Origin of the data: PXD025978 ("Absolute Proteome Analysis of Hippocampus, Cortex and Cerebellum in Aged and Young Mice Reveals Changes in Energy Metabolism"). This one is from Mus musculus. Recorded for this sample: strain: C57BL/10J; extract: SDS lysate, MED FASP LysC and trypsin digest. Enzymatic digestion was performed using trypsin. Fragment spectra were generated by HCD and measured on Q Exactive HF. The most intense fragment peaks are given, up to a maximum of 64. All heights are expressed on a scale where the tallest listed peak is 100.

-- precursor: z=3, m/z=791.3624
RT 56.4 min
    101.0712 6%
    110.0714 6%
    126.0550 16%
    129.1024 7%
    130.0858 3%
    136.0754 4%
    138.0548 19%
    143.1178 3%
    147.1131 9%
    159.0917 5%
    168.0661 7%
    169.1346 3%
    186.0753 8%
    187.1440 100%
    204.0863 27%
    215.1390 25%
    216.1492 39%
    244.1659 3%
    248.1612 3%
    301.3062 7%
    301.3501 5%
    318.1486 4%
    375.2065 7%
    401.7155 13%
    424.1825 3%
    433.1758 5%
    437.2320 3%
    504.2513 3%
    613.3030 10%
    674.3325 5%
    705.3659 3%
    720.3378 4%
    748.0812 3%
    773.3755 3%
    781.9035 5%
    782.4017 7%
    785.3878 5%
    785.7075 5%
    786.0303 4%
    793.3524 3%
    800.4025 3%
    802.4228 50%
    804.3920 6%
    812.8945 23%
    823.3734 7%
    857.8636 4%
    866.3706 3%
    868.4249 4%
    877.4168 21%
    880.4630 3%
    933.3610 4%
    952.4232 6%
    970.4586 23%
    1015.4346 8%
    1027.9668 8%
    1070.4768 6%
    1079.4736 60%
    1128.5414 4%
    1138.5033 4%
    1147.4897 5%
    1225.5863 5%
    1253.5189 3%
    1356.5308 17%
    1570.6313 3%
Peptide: TICDWEGGREPPNDPCLRGEK
Conf.: firm
Elemental formula: C99H154N30O34S2 | Calculated monoisotopic mass: 2371.0685 Da | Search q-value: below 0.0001 | From protein: Cytoplasmic FMR1-interacting protein 2 (Cyfip2, Q5SQX6) | Residues: 516-536 | Taxon: Mus musculus | Neutral mass: 2371.065 Da
Annotation: 129.1024 [y1-H2O] | 130.0858 [y1-NH3] | 147.1131 [y1] | 159.0917 [W immonium] | 187.1440 [a2] | 215.1390 [b2] | 318.1486 [b3] | 401.7155 [y7^2] | 424.1825 [PPND internal] | 433.1758 [b4] | 613.3030 [y11^2] | 705.3659 [y6] | 785.3878 [y7-NH3] | 802.4228 [y7] | 804.3920 [y15-NH3^2] | 812.8945 [y15^2] | 868.4249 [y16-H2O^2] | 877.4168 [y16^2] | 970.4586 [y17^2] | 1027.9668 [y18^2] | 1070.4768 [y19-H2O^2] | 1079.4736 [y19^2] | 1128.5414 [y10] | 1147.4897 [b10] | 1225.5863 [y11] | 1570.6313 [b14]